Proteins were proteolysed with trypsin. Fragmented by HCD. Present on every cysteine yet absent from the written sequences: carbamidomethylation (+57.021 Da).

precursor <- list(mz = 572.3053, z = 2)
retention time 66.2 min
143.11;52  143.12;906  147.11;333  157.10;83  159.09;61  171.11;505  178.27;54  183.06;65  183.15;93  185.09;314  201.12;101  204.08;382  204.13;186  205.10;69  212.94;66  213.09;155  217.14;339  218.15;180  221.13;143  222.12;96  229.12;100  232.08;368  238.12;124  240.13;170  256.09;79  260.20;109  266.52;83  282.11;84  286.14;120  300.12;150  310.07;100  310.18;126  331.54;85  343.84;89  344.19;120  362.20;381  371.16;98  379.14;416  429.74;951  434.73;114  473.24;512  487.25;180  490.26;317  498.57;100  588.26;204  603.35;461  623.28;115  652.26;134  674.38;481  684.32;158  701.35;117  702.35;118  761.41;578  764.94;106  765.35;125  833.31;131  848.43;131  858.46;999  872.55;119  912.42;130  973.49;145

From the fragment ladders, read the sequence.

Taking the precursor at m/z 572.3053 with its charge of 2+, we get a neutral mass of 1142.596 Da.

y series, read from the C-terminus, starting from water plus a proton (19.018):
y1 147.11: +128.09 = K
y2 204.13: +57.02 = G
y4 362.20: +158.07 = a gap (could be A + S, or G + T, in either order)
y5 490.26: +128.06 = Q
y6 603.35: +113.09 = L/I
y7 674.38: +71.03 = A
y8 761.41: +87.03 = S
y9 858.46: +97.05 = P
y10 973.49: +115.03 = D
What is left from the last y ion to MH+: 170.11 = a gap (could be A + V, or G + L/I, in either order)

b series, N-terminal end first, starting from the mass of a proton (1.007):
b2 171.11: +170.10 = a gap (could be A + V, or G + L/I, in either order)
b3 286.14: +115.03 = D

Combined: {170.10}DPSALQ{158.07}GK. These steps give only the mass of each gap. Read L as L or I.

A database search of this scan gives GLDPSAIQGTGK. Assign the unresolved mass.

170.10 = GL (calculated 170.106)
158.07 = GT (calculated 158.069)
Peptide mass: 1142.593 Da (calculated).

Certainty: very high, 99%
Annotated peaks: 858.46 is y9; 429.74 is y9^2; 143.12 is a2; 761.41 is y8; 473.24 is y5-17; 171.11 is b2; 674.38 is y7; 603.35 is y6; 362.20 is y4; 147.11 is y1; 490.26 is y5; 185.09 is int(PS); 204.13 is y2; 487.25 is y10^2; 213.09 is int(DP); 300.12 is int(DPS); 973.49 is y10; 344.19 is y4-18; 286.14 is b3; 201.12 is int(LD-28); 229.12 is int(LD); 282.11 is int(DPS-18); 157.10 is int(PS-28)